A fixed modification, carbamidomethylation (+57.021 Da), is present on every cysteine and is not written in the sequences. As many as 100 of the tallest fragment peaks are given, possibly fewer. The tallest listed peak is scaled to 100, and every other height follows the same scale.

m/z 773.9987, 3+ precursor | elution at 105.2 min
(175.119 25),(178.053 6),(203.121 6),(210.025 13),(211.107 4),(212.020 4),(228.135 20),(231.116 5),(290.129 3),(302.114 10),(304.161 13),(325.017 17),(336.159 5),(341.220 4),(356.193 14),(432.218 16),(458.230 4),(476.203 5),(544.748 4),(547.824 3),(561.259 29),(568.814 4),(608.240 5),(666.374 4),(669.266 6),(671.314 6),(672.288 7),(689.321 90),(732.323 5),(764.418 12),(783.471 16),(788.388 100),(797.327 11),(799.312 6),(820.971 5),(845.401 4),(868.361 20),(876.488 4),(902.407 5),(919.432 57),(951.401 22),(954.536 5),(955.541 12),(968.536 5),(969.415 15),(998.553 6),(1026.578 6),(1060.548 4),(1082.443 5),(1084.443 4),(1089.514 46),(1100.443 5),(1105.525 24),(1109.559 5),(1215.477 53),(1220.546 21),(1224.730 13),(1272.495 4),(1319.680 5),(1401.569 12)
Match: MGEVHDGAATMDWMVQEQER
P(correct): 99%
Modified residues: none; Chemical formula: C95H146N28O34S3; Calculated monoisotopic mass: 2318.9718 Da; Precursor mass error: +1.0 ppm; Bond coverage: 13 of 19; Taxon: Pseudomonas aeruginosa; Order not fixed by the main ion series: M1-D6, G7-A8
Peak identities: y1 = 175.119, y2 = 304.161, y3 = 432.218, y4 = 561.259, y5 = 689.321, y6 = 788.388, y7 = 919.432, y8 = 1105.525, y9 = 1220.546, b6 = 669.266, b8 = 797.327, b9 = 868.361, b10 = 969.415, b11 = 1100.443, b12 = 1215.477, b12++ = 608.240, b13 = 1401.569, y5-H2O = 671.314, y5-NH3 = 672.288, y5-H2O++ = 336.159, y7-NH3 = 902.407, y8-NH3++ = 544.748, b10-H2O = 951.401, b10-H2O++ = 476.203, b11-H2O = 1082.443, int MV-CO = 203.121, int VQ = 228.135, int MV = 231.116, int DW = 302.114

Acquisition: Sampled organism(s): Pseudomonas aeruginosa PAO1. Experimental condition: strain: PAO1; material: cell lysate; medium: iron-starvation medium. Digest: trypsin. Analysis was carried out on Q Exactive.